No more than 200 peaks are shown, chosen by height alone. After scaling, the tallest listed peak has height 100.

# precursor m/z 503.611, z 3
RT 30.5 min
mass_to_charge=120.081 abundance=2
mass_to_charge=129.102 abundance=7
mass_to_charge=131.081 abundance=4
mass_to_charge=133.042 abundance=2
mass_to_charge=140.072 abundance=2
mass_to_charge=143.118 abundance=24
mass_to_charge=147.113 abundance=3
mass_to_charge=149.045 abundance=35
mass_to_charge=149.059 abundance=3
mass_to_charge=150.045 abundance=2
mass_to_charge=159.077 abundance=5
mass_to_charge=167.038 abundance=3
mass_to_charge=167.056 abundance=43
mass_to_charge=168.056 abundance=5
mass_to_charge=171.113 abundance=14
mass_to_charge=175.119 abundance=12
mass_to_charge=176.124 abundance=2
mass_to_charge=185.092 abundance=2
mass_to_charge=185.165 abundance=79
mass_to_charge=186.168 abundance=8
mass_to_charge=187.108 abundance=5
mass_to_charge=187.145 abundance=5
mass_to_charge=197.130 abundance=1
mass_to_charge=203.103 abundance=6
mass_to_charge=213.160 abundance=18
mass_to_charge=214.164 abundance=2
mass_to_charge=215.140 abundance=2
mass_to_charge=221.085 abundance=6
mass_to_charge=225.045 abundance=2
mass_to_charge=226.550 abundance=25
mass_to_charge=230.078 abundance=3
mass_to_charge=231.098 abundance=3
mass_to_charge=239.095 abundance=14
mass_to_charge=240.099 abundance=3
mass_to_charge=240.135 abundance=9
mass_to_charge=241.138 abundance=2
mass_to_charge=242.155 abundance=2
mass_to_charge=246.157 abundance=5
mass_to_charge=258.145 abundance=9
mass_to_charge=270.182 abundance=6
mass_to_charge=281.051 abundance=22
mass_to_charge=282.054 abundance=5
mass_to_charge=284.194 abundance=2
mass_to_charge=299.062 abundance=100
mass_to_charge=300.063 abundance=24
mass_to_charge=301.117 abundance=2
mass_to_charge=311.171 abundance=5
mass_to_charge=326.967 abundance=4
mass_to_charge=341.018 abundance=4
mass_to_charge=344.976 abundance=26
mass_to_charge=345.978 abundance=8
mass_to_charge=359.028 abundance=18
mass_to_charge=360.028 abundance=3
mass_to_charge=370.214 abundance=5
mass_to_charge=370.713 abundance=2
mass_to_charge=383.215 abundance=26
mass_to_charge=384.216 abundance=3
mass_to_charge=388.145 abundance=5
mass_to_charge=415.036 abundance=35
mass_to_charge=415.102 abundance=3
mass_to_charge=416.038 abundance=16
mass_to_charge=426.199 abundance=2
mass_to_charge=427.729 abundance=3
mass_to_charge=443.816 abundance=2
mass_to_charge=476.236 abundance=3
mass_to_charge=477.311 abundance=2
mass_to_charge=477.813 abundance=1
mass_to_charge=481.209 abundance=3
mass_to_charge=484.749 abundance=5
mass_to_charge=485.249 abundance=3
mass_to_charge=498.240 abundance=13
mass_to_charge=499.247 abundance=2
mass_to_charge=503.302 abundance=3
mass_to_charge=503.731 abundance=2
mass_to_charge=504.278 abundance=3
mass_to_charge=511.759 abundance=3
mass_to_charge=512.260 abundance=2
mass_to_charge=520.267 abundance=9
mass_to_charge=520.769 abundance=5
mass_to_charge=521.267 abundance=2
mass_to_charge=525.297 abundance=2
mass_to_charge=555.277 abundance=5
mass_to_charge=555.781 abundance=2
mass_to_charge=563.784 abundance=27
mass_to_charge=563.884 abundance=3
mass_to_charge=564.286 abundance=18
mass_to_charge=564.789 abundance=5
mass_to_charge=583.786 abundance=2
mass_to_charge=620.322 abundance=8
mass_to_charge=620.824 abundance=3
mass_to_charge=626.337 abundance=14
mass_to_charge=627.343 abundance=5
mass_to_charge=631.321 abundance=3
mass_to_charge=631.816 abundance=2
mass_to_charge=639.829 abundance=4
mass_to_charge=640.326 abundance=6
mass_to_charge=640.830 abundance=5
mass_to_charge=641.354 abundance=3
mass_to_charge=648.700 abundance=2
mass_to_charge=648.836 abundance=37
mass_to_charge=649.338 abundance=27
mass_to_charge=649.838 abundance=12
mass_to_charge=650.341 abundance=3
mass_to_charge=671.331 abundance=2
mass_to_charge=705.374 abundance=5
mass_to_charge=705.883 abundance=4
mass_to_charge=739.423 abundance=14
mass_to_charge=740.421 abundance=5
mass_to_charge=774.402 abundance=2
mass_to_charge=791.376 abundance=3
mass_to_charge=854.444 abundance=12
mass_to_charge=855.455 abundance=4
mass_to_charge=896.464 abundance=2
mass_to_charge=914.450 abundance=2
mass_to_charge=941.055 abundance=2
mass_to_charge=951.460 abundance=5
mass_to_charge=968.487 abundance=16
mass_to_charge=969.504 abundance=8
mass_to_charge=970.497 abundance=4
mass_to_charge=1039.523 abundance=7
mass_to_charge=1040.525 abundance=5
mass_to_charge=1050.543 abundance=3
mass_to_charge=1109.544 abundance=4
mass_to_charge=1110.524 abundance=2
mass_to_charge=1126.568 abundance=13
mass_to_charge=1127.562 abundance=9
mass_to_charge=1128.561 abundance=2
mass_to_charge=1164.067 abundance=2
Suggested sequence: VIGLSANDLKDHAR - 99%
Elemental formula: C64H109N21O21 | Calculated monoisotopic mass: 1507.8107 Da | Share of listed intensity explained: 53% | Bonds covered: 13 of 13 | Precursor neutral mass: 1507.811 Da | Residues the ladder does not order: none
Peak identities:
| m/z | ion |
|---|---|
| 131.081 | SA-CO internal |
| 143.118 | IG-CO internal |
| 159.077 | SA internal |
| 171.113 | IG internal |
| 175.119 | y1 |
| 176.124 | y1 M+1 |
| 185.165 | a2 |
| 186.168 | a2 M+1 |
| 213.160 | b2 |
| 214.164 | b2 M+1 |
| 230.078 | ND internal |
| 240.135 | GLS-H2O internal |
| 241.138 | GLS-H2O internal M+1 |
| 246.157 | y2 |
| 258.145 | GLS internal |
| 270.182 | b3 |
| 284.194 | IGL internal |
| 301.117 | AND internal |
| 370.214 | y6^2 |
| 370.713 | y6^2 M+1 |
| 383.215 | y3 |
| 384.216 | y3 M+1 |
| 388.145 | SAND internal |
| 427.729 | y7^2 |
| 476.236 | y8-NH3^2 |
| 481.209 | y4-NH3 |
| 484.749 | y8^2 |
| 485.249 | y8^2 M+1 |
| 498.240 | y4 |
| 499.247 | y4 M+1 |
| 511.759 | y9-NH3^2 |
| 512.260 | y9-NH3^2 M+1 |
| 520.267 | y9^2 |
| 520.769 | y9^2 M+1 |
| 521.267 | y9^2 M+2 |
| 555.277 | y10-NH3^2 |
| 555.781 | y10-NH3^2 M+1 |
| 563.784 | y10^2 |
| 564.286 | y10^2 M+1 |
| 564.789 | y10^2 M+2 |
| 620.322 | y11^2 |
| 620.824 | y11^2 M+1 |
| 626.337 | y5 |
| 627.343 | y5 M+1 |
| 639.829 | y12-H2O^2 |
| 640.326 | y12-NH3^2 |
| 640.830 | y12-NH3^2 M+1 |
| 648.836 | y12^2 |
| 649.338 | y12^2 M+1 |
| 649.838 | y12^2 M+2 |
| 650.341 | y12^2 M+3 |
| 705.374 | y13^2 |
| 739.423 | y6 |
| 740.421 | y6 M+1 |
| 854.444 | y7 |
| 951.460 | y8-NH3 |
| 968.487 | y8 |
| 1039.523 | y9 |
| 1040.525 | y9 M+1 |
| 1109.544 | y10-NH3 |
| 1126.568 | y10 |
| 1127.562 | y10 M+1 |
| 1128.561 | y10 M+2 |

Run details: The origin of the sample is Fomitopsis pinicola. enzyme=trypsin. The measurements were made on Orbitrap Exploris 480.